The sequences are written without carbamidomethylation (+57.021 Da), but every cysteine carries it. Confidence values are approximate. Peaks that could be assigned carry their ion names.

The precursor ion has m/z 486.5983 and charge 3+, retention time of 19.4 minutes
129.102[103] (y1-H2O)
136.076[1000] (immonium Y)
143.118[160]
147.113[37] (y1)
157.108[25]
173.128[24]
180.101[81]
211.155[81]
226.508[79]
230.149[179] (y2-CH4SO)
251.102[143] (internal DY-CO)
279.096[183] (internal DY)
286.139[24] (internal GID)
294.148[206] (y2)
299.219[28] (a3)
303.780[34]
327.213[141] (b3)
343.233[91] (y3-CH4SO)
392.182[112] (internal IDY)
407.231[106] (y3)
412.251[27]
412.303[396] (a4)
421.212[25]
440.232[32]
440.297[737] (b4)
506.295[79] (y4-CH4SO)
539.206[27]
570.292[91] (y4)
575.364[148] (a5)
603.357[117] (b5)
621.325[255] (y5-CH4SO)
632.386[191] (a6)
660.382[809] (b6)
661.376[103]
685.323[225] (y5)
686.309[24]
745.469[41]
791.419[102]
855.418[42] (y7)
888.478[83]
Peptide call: RVALYGIDYLM(ox)K (99%)
Modifications: oxidation on M11
Chemical formula: C67H108N16O18S
Source protein: Formate acetyltransferase 1 (pflB, P09373)
Precursor neutral mass: 1456.773 Da
Stretches of unproven order: R1-A3

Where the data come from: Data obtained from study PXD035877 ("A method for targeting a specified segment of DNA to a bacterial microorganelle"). Material from Escherichia coli was analysed. Strep-Tactin XT affinity-purified microcompartments separated by SDS-PAGE; ~5 mm gel bands reduced, alkylated, trypsin digested; nano C18 LC with NanoMate electrospray, Bruker solariX XR FT-ICR, HCD MS/MS, Sequest HT search. Recorded for this sample: strain: JW0336 (Keio collection, lacI deletion); material: affinity-purified Pdu microcompartments; treatment: L-arabinose induction; dose: 0.4% L-arabinose; time: 1 h induction; medium: M9 minimal medium with 0.2% glucose; extract: SDS-PAGE gel band tryptic digest; method: nanoLC C18, solariX XR FT-ICR, HCD MS/MS. Digested with trypsin. Fragmented by HCD.